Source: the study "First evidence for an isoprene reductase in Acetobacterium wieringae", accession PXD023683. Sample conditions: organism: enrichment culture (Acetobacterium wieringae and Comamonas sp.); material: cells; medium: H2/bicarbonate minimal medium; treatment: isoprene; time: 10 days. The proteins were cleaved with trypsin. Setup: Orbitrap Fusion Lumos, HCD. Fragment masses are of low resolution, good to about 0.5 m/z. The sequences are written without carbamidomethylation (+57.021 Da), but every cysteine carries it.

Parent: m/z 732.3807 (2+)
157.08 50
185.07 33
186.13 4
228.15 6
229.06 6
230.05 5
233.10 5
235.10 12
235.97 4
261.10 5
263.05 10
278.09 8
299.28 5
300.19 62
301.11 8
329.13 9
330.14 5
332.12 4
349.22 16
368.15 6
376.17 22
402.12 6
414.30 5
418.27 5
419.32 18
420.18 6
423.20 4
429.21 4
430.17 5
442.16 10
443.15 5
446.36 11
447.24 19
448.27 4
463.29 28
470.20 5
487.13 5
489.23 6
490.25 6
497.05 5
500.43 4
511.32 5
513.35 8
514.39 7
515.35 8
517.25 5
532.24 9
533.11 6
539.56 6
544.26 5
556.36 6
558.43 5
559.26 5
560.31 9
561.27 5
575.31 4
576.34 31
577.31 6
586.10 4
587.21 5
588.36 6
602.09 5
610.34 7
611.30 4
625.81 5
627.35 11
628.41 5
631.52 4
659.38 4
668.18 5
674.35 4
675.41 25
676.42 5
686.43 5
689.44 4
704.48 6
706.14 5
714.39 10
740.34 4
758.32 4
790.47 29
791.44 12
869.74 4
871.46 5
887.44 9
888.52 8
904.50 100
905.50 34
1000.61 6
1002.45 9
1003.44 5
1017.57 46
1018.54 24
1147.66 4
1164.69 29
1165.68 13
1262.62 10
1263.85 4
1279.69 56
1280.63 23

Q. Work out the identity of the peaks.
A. a2 157.08, b2 185.07, y2 278.09, b3 300.19, y3 349.22, a4 419.32, b4-H2O 429.21, b4 447.24, b4 M+1 448.27, y4 463.29, b5 560.31, y5 576.34, y5 M+1 577.31, b6 674.35, y6 675.41, y6 M+1 676.42, y7 790.47, y7 M+1 791.44, b8-NH3 871.46, y8-NH3 887.44, b8 888.52, y8 904.50, y8 M+1 905.50, y9-NH3 1000.61, y9 1017.57, y9 M+1 1018.54, y10-NH3 1147.66, y10 1164.69, y10 M+1 1165.68, y11-NH3 1262.62, y11 1279.69, y11 M+1 1280.63

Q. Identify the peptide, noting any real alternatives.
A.
1) ALDFLNDVLNAMK 0.99

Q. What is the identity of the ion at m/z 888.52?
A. The peak at m/z 888.52 is b8: the first 8 residues (ALDFLNDV), charge 1+.

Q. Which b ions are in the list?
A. b2, b3, b4, b5, b6 and b8.

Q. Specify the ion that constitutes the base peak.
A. That's y8 at m/z 904.50, in other words the last 8 residues (NDVLNAMK), charge 1+.